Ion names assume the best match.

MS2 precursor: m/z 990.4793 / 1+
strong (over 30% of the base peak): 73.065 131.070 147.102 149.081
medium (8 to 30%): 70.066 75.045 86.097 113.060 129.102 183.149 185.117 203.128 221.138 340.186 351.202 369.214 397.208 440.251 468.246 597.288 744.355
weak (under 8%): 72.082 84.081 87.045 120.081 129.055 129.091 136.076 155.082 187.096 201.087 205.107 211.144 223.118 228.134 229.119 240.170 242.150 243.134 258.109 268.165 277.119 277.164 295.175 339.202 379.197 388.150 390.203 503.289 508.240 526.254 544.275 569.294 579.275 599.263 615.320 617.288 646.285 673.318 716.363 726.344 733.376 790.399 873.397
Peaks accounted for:
* 733.376 = y6
* 790.399 = y7
* 201.087 = b2
* 258.109 = b3
* 468.246 = b5
* 597.288 = b6
* 744.355 = b7
* 873.397 = b8
* 229.119 = y2-H2O
* 579.275 = b6-H2O
* 726.344 = b7-H2O
* 440.251 = a5
* 569.294 = a6
* 716.363 = a7
* 70.066 = immonium P
* 72.082 = immonium V
* 86.097 = immonium L/I
* 120.081 = immonium F
Hits: {"AEGPIEFEV": "99%"}
Molecular formula: C45H67N9O16 | Theoretical neutral mass: 989.4706 Da | Error: +1.5 ppm | Backbone bonds with an ion: 6 of 8 | Order taken from the database: A1-E2, P4-I5

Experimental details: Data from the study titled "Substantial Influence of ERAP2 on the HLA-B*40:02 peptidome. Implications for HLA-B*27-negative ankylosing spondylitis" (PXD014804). Organism of origin: Homo sapiens. The sample: strain: HMy2.C1R transfected with HLA-B*40:02; material: B lymphoblastoid cells; extract: HLA class I-bound peptides (W6/32 immunoaffinity, acid elution). Protease: none. Mass spectrometer: Q Exactive. Fragmentation method: HCD.